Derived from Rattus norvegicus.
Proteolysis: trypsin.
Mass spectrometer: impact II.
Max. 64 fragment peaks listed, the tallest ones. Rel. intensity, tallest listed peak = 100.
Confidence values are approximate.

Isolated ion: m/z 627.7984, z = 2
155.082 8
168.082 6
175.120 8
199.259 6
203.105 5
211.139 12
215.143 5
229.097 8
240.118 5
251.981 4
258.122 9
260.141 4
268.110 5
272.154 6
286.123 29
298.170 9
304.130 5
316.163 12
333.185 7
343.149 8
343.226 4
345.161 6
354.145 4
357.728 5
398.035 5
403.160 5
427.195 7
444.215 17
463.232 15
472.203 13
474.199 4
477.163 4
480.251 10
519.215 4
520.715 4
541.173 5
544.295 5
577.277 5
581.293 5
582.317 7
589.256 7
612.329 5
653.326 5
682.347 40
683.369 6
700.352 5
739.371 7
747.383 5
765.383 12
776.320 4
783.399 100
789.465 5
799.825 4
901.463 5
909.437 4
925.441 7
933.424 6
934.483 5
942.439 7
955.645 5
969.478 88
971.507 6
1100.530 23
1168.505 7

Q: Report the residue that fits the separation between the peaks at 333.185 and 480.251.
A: It works out to 147.066, which fits phenylalanine (F) (residue mass 147.068).

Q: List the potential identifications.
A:
  GPMWTTTFGTR, 0.99

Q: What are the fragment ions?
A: 155.082 is b2 | 175.120 is y1 | 258.122 is a3 | 268.110 is b3-H2O | 286.123 is b3 | 316.163 is y3-NH3 | 333.185 is y3 | 463.232 is y4-NH3 | 472.203 is b4 | 480.251 is y4 | 581.293 is y5 | 682.347 is y6 | 765.383 is y7-H2O | 783.399 is y7 | 969.478 is y8 | 1100.530 is y9

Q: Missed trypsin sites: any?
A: There are none.

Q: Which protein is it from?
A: Sterol 26-hydroxylase, mitochondrial (Cyp27a1, P17178), residues 95 to 105.

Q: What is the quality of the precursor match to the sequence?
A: The calculated m/z equals 627.8004; accordingly, the error equals -3.2 ppm.

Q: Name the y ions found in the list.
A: y1, y3, y4, y5, y6, y7, y8 and y9.